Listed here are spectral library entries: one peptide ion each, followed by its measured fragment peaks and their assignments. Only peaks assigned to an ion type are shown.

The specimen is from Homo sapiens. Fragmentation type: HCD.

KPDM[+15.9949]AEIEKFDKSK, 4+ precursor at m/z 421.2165
1) Ion at 120.081, int. 19 imm(F)
2) Ion at 129.102, int. 100 y1-H2O
3) Ion at 130.086, int. 18 y1-NH3
4) Ion at 147.113, int. 26 y1
5) Ion at 226.155, int. 9 b2
6) Ion at 234.144, int. 10 y2
7) Ion at 323.172, int. 10 b3-H2O
8) Ion at 324.156, int. 10 b3-NH3
9) Ion at 341.181, int. 23 b3
10) Ion at 362.238, int. 11 y3
11) Ion at 376.718, int. 11 y6++
12) Ion at 424.218, int. 20 b4-CH4SO
13) Ion at 432.233, int. 16 y7-H2O++
14) Ion at 441.239, int. 8 y7++
15) Ion at 477.267, int. 9 y4
16) Ion at 486.237, int. 9 y12+++
17) Ion at 488.216, int. 16 b4
18) Ion at 495.254, int. 12 b5-CH4SO
19) Ion at 497.781, int. 23 y8++
20) Ion at 553.297, int. 13 y9-H2O++
21) Ion at 559.249, int. 13 b5
22) Ion at 562.302, int. 16 y9++
23) Ion at 624.334, int. 28 y5
24) Ion at 752.429, int. 14 y6
25) Ion at 881.472, int. 14 y7
Confidence in the match: secure, 99%